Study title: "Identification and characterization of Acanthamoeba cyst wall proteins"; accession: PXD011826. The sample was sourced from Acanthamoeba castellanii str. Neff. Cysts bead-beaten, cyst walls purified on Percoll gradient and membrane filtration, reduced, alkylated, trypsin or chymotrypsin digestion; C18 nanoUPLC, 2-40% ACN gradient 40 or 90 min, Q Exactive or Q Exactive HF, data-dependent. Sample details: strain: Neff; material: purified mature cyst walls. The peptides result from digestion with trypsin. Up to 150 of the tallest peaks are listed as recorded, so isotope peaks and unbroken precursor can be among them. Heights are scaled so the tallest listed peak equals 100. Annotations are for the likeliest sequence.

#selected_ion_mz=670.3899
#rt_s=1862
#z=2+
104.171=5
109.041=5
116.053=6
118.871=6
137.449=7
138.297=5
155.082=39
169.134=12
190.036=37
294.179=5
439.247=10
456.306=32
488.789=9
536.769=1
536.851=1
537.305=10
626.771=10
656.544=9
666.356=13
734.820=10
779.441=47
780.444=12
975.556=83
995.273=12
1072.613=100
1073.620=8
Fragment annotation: 666.356 is y5; 779.441 is y6; 975.556 is y8; 1072.613 is y9; 155.082 is b2; 294.179 is int(PPV); 780.444 is y6 M+1; 1073.620 is y9 M+1
First choice: PGLPPVITINYR
Estimated probability: 90%
Mods: none
Molecular formula: C63H102N16O16
Theoretical neutral mass: 1338.7660 Da
Precursor mass error: -0.5 ppm
Bonds covered: 5 of 11
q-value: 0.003
Protein match: Arp2/3 complex 34 kDa subunit (ACA1_066000, L8GWZ2)
Species: Acanthamoeba castellanii